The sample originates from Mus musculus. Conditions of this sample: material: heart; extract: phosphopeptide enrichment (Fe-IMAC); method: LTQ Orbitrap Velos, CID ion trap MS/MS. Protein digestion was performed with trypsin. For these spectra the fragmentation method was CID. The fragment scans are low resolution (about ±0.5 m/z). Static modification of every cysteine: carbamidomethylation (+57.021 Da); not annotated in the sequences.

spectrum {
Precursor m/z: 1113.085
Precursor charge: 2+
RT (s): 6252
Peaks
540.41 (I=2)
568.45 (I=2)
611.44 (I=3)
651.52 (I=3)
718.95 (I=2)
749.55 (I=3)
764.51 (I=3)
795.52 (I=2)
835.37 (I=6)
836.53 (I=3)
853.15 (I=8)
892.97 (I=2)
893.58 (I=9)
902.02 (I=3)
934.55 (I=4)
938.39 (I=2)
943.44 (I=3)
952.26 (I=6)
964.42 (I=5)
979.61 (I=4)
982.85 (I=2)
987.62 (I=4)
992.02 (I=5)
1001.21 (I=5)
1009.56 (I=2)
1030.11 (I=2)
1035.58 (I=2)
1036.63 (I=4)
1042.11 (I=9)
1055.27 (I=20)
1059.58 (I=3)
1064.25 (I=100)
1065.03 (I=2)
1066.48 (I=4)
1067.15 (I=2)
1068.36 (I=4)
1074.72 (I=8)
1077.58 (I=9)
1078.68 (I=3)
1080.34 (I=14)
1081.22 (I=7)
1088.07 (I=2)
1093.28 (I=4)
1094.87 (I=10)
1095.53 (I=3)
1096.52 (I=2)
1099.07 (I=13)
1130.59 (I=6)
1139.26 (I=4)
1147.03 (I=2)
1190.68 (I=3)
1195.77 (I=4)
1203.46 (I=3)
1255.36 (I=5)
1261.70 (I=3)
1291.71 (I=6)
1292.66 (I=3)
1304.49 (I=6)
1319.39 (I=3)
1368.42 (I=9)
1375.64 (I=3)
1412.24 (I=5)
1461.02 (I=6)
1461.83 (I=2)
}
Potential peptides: {"(-17.03)-QIPTPEDAVTILAGSPLS(+79.97)PKK": "80%", "(-17.03)-QIPTPEDAVTILAGS(+79.97)PLSPKK": "10%"}
The peaks do not settle the modification site.
From protein: Nascent polypeptide-associated complex subunit alpha, muscle-specific form (Naca, P70670)
Organism: Mus musculus
Precursor neutral mass: 2224.155 Da
Interpreted peaks (top candidate):
mz,ion
651.52,y6-H3PO4
749.55,y6
795.52,y8-H3PO4
835.37,b8
853.15,y17-H3PO4++
893.58,y8
902.02,y17++
934.55,b9
964.42,y9
979.61,y10-H3PO4
1035.58,b10
1059.58,y10-H2O
1064.25,precursor-H3PO4++
1077.58,y10
1078.68,y10 isotope
1130.59,b11-H2O
1190.68,y11
1261.70,b12
1291.71,y12